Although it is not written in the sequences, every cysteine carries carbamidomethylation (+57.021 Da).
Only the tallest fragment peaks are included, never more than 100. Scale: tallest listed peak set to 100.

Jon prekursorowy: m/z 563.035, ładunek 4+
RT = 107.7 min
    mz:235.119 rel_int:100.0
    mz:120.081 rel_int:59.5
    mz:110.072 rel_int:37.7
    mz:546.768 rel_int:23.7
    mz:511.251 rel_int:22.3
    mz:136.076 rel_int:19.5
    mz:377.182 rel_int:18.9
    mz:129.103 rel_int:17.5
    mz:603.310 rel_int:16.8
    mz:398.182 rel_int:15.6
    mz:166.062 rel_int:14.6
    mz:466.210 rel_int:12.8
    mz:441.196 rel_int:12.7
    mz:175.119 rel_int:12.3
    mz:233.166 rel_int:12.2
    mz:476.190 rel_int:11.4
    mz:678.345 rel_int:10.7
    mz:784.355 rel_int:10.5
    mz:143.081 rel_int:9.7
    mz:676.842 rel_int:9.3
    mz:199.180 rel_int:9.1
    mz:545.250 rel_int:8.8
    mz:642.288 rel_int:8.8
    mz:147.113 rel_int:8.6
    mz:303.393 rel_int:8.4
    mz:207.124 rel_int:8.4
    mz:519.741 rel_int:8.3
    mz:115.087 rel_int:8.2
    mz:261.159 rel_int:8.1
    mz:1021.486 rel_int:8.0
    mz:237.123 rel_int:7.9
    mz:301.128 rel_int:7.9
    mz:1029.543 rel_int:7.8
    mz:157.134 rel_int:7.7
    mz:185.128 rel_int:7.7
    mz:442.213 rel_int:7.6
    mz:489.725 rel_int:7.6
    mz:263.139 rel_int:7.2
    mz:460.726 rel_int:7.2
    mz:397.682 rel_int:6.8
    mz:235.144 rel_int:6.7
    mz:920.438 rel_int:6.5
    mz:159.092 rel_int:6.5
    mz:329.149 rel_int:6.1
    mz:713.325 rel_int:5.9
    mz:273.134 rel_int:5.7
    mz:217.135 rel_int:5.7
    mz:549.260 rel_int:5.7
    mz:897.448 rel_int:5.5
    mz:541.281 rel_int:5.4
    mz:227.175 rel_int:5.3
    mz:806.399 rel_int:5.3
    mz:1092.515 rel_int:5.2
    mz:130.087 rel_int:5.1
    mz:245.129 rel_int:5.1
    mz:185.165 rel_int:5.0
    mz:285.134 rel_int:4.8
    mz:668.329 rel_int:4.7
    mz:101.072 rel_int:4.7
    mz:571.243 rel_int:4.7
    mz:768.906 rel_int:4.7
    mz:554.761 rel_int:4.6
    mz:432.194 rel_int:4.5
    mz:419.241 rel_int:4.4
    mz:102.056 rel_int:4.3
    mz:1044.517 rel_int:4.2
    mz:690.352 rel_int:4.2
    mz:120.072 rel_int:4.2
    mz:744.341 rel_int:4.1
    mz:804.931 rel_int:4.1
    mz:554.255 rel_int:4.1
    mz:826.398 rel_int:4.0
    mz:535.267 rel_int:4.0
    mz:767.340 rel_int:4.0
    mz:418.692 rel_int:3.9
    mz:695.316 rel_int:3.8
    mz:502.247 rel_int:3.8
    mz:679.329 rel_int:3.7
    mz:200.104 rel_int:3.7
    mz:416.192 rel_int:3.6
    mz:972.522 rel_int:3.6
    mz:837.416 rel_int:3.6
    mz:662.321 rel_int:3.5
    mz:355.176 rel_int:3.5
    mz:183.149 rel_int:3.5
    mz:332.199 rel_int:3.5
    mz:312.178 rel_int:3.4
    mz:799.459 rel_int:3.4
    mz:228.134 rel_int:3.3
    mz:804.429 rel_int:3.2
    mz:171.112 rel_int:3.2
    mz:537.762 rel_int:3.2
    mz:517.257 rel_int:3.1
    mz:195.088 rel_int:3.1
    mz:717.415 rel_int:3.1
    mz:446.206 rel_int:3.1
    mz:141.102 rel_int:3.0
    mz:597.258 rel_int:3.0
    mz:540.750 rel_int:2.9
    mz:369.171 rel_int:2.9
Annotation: y1 +R = 175.119; y4 +VNH[Oxidation] = 541.281; y5 +H = 678.345; y7 +GA = 806.399; y8 +N = 920.438; y8++ = 460.726; y9 +T = 1021.486; y9++ = 511.251; y10 +A = 1092.515; y10++ = 546.768; y11++ +L = 603.310; y12++ +F = 676.842; y14++ +AL = 768.906; y15++ +A = 804.429; b2 +AA = 143.081; b3 +G = 200.104; b6 +AGN = 442.213; b7 +E = 571.243; b8 +A = 642.288; b9 +A = 713.325; b10 +A = 784.355; b11 +L = 897.448; b12 +F = 1044.517; y9-H2O++ = 502.247; y10-H2O++ = 537.762; y12-NH3++ = 668.329; b9-H2O = 695.316; b10-NH3 = 767.340; a2 = 115.087; int(ALF) = 332.199; imm E = 102.056; imm H = 110.072; imm F = 120.081; y15++ isotope = 804.931
Shortlist:
1. AAGAGNEAAALFLATNGAHVNH[Oxidation]R, probability 60%
Precursor neutral mass: 2248.111 Da

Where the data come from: Sample from Homo sapiens. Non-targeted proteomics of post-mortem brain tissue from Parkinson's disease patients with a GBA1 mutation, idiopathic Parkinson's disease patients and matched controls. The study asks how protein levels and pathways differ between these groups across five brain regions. Sample details: material: brain tissue; clinical group: idiopathic Parkinson's disease. Proteins were subjected to digestion with trypsin. Acquired on Q Exactive HF with HCD.